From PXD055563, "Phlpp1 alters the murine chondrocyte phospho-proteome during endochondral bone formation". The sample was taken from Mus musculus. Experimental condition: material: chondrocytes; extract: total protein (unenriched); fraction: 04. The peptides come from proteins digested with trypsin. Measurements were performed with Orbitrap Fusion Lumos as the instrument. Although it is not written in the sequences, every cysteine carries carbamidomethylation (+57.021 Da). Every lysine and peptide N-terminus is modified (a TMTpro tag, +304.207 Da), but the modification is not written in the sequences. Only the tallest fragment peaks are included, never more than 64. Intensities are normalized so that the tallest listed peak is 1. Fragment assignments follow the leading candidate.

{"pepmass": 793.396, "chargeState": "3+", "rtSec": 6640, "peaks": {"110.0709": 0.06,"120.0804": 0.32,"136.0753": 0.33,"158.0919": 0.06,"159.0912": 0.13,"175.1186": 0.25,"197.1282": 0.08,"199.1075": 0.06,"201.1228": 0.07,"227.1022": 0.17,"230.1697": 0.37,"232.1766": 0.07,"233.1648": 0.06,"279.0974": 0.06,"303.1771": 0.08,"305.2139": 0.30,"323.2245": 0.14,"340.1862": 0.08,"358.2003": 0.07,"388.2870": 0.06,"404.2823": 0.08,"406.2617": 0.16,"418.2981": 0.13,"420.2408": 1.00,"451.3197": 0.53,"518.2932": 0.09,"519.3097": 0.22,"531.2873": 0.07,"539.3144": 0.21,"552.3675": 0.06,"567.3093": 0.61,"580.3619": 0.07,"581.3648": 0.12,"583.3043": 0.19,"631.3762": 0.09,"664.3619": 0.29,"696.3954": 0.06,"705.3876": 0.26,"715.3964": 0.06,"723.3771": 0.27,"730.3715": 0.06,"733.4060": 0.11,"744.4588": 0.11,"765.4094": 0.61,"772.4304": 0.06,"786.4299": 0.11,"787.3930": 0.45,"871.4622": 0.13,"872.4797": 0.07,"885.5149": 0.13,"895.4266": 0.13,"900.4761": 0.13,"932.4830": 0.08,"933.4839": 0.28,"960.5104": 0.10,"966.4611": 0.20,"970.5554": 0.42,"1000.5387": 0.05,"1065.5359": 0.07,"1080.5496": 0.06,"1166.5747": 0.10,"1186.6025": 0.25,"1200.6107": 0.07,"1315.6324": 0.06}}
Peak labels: y1 +R 175.1186; y4 +TLE 518.2932; y5 +I 631.3762; y6 +I 744.4588; y8 +PE 970.5554; y10 +DD 1200.6107; y11 +D 1315.6324; b2 +YD 583.3043; b3 +F 730.3715; b4 +G 787.3930; b5 +I 900.4761; y1-NH3 158.0919; a5 872.4797; int PEI 340.1862; immonium F 120.0804; immonium Y 136.0753; tag ion 305.2139
Peptide: YDFGIYDDDPEIITLER - 98%
Molecular formula: C102[13C]7H161N21[15N]2O36
Calculated mass: 2377.1650 Da
Explained intensity: 27%
Bonds covered: 11 of 16
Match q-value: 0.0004
Protein match: DnaJ homolog subfamily C member 10 (Dnajc10, Q9DC23)
Order not shown by the fragments: Y1-D2, P10-E11, T14-E16
Probable second peptide in the scan: TPETAEFLGEDLLQVEQR/3 at m/z 793.75, with y2 303.1771; y4 531.2873; b4 733.4060; y6 772.4304; y7 885.5149; b6 933.4839; y8 1000.5387; b7 1080.5496; y10 1186.6025